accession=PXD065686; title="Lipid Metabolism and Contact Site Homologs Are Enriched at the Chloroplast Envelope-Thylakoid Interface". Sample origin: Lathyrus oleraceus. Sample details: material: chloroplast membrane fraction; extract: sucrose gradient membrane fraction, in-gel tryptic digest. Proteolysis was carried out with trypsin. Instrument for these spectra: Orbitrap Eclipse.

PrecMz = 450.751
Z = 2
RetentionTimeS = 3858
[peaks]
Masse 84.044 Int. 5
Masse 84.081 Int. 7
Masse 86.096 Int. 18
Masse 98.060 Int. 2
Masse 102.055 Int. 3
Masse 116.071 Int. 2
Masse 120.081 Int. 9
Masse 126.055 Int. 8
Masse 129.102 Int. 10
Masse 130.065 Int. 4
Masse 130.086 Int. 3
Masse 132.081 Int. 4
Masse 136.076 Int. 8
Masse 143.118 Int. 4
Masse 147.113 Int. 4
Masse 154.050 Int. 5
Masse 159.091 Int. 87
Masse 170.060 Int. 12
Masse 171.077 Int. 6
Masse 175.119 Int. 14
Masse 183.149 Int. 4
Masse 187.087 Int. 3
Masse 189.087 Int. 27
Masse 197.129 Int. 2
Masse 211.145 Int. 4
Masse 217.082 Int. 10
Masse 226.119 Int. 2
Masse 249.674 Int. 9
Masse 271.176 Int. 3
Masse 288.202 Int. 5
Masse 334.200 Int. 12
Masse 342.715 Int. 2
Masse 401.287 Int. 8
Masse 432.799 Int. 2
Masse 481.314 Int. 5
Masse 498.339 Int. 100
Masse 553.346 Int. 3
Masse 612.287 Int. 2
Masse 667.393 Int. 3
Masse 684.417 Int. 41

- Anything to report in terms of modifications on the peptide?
  No, nothing to report.

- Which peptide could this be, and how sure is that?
  SEWPILR
Reliability: 99%

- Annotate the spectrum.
  84.044 [imm. E-H2O], 86.096 [imm. L/I], 102.055 [imm. E], 159.091 [imm. W], 175.119 [y1], 183.149 [internal PI-CO], 189.087 [a2], 211.145 [internal PI], 217.082 [b2], 249.674 [y4++], 271.176 [y2-NH3], 288.202 [y2], 334.200 [y5-NH3++], 342.715 [y5++], 401.287 [y3], 481.314 [y4-NH3], 498.339 [y4], 667.393 [y5-NH3], 684.417 [y5]

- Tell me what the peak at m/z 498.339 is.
  m/z 498.339 is identified as y4, representing the last 4 residues (PILR), charge 1+.

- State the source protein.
  CAAX prenyl protease 2/Lysostaphin resistance protein A-like domain-containing protein (KIW84_043986, A0A9D4XGP5, Pisum sativum), residues 75 to 81.

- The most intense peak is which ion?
  The identity of the m/z 498.339 peak is y4: the last 4 residues (PILR), charge 1+.

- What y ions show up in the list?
  y1, y2, y3, y4 and y5.